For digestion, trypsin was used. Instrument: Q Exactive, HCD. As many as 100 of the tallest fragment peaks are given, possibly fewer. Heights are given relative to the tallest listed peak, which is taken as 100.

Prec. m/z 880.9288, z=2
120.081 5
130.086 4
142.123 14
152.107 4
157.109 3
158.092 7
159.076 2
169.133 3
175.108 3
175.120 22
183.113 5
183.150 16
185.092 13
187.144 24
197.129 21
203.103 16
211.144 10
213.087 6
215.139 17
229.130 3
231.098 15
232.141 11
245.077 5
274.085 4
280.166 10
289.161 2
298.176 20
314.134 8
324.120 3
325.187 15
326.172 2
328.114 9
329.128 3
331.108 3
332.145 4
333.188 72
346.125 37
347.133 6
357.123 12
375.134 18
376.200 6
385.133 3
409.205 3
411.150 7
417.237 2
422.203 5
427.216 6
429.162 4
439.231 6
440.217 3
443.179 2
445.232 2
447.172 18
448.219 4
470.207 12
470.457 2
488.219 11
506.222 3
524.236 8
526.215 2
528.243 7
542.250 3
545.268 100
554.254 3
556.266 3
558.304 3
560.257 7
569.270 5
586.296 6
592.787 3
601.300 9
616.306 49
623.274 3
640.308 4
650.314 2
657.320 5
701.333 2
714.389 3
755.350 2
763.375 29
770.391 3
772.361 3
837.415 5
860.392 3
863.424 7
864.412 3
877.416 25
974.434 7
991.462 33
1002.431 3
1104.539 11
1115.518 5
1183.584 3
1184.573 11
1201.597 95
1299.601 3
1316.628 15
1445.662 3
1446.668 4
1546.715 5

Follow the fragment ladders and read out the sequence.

For precursor m/z 880.9288 and charge 2+: neutral mass 1759.843 Da.

Take water plus a proton (19.018) as the start and read the y series from the C-terminus:
y1 175.120: +156.102 = R
y2 232.141: +57.021 = G
y3 333.188: +101.047 = T
y4 448.219: +115.031 = D
y5 545.268: +97.049 = P
y6 616.306: +71.038 = A
y7 763.375: +147.069 = F
y8 877.416: +114.041 = N
y9 991.462: +114.046 = N
y10 1104.539: +113.077 = L/I
y11 1201.597: +97.058 = P
y12 1316.628: +115.031 = D
y13 1445.662: +129.034 = E
y14 1546.715: +101.053 = T
Last y ion to MH+: 214.14 = a gap consistent with L/I + T

b ladder as read from the N-terminus, with a proton (1.007) as the base:
b2 215.139: +214.132 = a gap consistent with L/I + T
b4 445.232: +230.093 = a gap consistent with E + T, or M + V
b5 560.257: +115.025 = D
b7 770.391: +210.134 = a gap consistent with L/I + P

That gives <214.132>TEDPLNNFAPDTGR; these steps do not settle the rest. L stands for leucine or isoleucine, which have the same mass.

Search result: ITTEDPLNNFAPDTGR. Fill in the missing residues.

Gap 214.132 -> IT (214.132)
The whole peptide comes to 1759.838 Da, against 1759.843 measured.

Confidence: secure
Peak assignments: 120.081 F immonium; 157.109 y1-H2O; 158.092 y1-NH3; 159.076 internal TG; 175.108 internal TT-CO; 175.120 y1; 183.150 internal PL-CO; 185.092 internal DP-CO; 187.144 a2; 197.129 b2-H2O; 203.103 internal TT; 211.144 internal PL; 213.087 internal DP; 215.139 b2; 231.098 internal TE; 232.141 y2; 245.077 internal ED; 298.176 b3-H2O; 314.134 internal PDT; 325.187 internal PLN; 326.172 internal DPL; 328.114 internal TED-H2O; 332.145 internal TTE; 333.188 y3; 346.125 internal TED; 417.237 a4; 427.216 b4-H2O; 439.231 internal PLNN; 440.217 internal DPLN; 443.179 internal TEDP; 445.232 b4; 447.172 internal TTED; 448.219 y4; 528.243 y5-NH3; 542.250 b5-H2O; 545.268 y5; 560.257 b5; 586.296 internal PLNNF; 592.787 y11-NH3²⁺; 601.300 y11²⁺; 616.306 y6; 763.375 y7; 770.391 b7; 860.392 y8-NH3; 877.416 y8; 974.434 y9-NH3; 991.462 y9; 1104.539 y10; 1183.584 y11-H2O; 1184.573 y11-NH3; 1201.597 y11; 1299.601 y12-NH3; 1316.628 y12; 1445.662 y13; 1446.668 y13 iso1; 1546.715 y14